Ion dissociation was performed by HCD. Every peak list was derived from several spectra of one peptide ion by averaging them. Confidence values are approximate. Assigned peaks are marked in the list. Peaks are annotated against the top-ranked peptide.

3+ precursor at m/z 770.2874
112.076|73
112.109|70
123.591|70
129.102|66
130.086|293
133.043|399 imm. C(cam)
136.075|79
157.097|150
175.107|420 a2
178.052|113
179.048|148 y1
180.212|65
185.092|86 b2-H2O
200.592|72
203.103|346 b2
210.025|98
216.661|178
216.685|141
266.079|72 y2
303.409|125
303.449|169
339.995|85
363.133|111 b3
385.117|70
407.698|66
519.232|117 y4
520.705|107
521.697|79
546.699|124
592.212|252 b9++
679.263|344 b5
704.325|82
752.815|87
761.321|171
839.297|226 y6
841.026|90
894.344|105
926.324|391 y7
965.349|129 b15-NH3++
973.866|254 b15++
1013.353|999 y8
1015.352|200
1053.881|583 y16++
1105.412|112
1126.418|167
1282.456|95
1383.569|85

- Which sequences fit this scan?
  TTC[+57.0215]C[+57.0215]RPSC[+57.0215]C[+57.0215]ISSC[+57.0215]C[+57.0215]RPSC[+57.0215]
Certainty: 99%

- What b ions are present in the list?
  b2, b3, b5, b9 and b15.

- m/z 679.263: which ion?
  The ion observed at m/z 679.263 is b5. It represents the first 5 residues (TTCCR), charge 1+.

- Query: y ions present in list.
  y1, y2, y4, y6, y7, y8 and y16.

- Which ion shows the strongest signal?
  The peak at m/z 1013.353 is the ion y8, which here means the last 8 residues (SSCCRPSC), charge 1+.